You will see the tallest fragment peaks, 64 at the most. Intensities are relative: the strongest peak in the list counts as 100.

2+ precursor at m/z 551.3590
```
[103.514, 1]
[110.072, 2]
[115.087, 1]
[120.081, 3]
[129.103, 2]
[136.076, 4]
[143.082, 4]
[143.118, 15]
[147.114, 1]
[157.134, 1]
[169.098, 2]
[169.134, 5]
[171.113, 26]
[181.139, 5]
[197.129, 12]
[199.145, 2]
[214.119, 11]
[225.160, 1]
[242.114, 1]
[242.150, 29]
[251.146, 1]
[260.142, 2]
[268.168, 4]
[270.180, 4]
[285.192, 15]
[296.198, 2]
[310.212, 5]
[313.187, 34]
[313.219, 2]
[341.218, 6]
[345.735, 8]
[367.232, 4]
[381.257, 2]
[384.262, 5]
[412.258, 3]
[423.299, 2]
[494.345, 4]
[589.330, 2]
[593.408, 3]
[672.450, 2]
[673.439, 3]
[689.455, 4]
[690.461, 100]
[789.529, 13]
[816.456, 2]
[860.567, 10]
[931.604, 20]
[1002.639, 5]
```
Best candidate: VAAAVPVIISR[Label:13C(6)]
Assignment confidence: near certain
PTMs: a heavy SILAC label on R11
Elemental formula: C44[13C]6H90N14O13
Monoisotopic mass: 1100.7013 Da
Intensity explained: 89%
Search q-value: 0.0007
Source protein: Dr1-associated corepressor (DRAP1, Q14919)
Organism: Homo sapiens
Precursor neutral mass: 1100.703 Da
Marked peaks: 115.087 = internal-AA-CO; 143.082 = internal-AA; 143.118 = a2; 169.134 = internal-VP-CO; 171.113 = b2; 181.139 = y1; 197.129 = internal-VP; 214.119 = internal-AAA; 242.150 = b3; 251.146 = y2-NH3; 268.168 = y2; 285.192 = a4; 296.198 = internal-VPV; 310.212 = internal-PVI; 313.187 = b4; 345.735 = y6 2+; 367.232 = internal-AVPV; 381.257 = y3; 384.262 = a5; 412.258 = b5; 423.299 = internal-PVII; 494.345 = y4; 593.408 = y5; 672.450 = y6-H2O; 673.439 = y6-NH3; 690.461 = y6; 789.529 = y7; 860.567 = y8; 931.604 = y9; 1002.639 = y10

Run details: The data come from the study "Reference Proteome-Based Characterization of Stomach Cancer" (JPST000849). Source organism: Homo sapiens. Sample details: strain: SNU-1; material: cells; health: stomach cancer; fraction: fraction 7. The proteins had been digested by trypsin. Instrument and fragmentation method: Q Exactive, HCD.